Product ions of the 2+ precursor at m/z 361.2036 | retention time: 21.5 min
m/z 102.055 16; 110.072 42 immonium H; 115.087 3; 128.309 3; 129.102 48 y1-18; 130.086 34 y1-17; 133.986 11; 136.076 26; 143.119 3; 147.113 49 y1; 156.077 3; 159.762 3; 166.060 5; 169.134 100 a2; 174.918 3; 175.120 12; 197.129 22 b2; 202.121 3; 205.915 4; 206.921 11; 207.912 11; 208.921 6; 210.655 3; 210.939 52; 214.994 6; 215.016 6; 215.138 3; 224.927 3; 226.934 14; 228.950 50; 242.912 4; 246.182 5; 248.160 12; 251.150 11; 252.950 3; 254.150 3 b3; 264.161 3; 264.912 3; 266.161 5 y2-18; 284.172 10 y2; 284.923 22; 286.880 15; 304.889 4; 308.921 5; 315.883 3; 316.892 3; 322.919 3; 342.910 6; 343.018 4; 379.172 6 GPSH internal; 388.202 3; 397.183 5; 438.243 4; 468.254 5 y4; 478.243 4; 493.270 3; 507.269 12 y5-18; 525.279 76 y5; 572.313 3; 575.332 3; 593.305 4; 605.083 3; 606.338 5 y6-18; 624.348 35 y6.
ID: PVGPSHK (prob. 98%)
Precursor mass error: +1.1 ppm; Backbone bonds with an ion: 5 of 6; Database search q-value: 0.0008; Source protein: NADH dehydrogenase [ubiquinone] 1 alpha subcomplex subunit 7 (Ndufa7, Q9Z1P6); Location: 42-48; Organism: Mus musculus; Neutral mass: 720.393 Da; Termini: one end was not made by the enzyme

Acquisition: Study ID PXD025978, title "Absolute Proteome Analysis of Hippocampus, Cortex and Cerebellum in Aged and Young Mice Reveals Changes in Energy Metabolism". Sample source (organism): Mus musculus. Experimental condition: strain: C57BL/10J; extract: SDS lysate, MED FASP LysC and trypsin digest. Protein cleavage by trypsin. Fragmentation was carried out by HCD, with Q Exactive HF as the instrument.